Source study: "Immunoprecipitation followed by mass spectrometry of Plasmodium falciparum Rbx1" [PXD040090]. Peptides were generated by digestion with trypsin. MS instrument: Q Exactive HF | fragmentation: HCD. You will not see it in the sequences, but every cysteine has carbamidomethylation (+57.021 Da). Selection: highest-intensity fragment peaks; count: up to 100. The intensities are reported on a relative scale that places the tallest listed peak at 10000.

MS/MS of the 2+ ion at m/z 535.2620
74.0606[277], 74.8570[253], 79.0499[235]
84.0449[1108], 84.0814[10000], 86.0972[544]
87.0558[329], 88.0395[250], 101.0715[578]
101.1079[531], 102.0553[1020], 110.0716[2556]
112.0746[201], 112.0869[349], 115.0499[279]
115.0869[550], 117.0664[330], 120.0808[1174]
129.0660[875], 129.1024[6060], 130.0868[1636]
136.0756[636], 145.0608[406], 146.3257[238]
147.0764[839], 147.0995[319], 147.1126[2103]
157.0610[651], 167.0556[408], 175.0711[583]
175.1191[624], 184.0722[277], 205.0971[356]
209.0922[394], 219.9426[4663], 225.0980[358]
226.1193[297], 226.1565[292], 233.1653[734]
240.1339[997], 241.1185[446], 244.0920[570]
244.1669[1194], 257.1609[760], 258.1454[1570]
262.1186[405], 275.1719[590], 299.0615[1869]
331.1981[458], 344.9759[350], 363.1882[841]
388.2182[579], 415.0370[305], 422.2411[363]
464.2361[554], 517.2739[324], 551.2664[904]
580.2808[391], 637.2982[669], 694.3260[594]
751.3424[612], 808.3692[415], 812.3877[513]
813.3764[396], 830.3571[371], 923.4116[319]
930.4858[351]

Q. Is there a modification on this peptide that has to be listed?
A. No, nothing to report.

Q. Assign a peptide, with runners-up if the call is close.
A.
1. KENFSTSEK [near certain]

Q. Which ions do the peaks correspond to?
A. imm(K-NH3) = 84.0814; y1-H2O = 129.1024; y1 = 147.1126; y1-NH3 = 130.0868; b2 = 258.1454; imm(F) = 120.0808; imm(E-H2O) = 84.0449; imm(E) = 102.0553; b2-H2O = 240.1339; y5 = 551.2664; y3 = 363.1882; y4 = 464.2361; a1 = 101.1079; y7 = 812.3877; b2-NH3 = 241.1185; imm(N) = 87.0558; b8 = 923.4116; imm(T) = 74.0606

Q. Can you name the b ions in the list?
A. b2 and b8.

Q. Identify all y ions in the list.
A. y1, y3, y4, y5 and y7.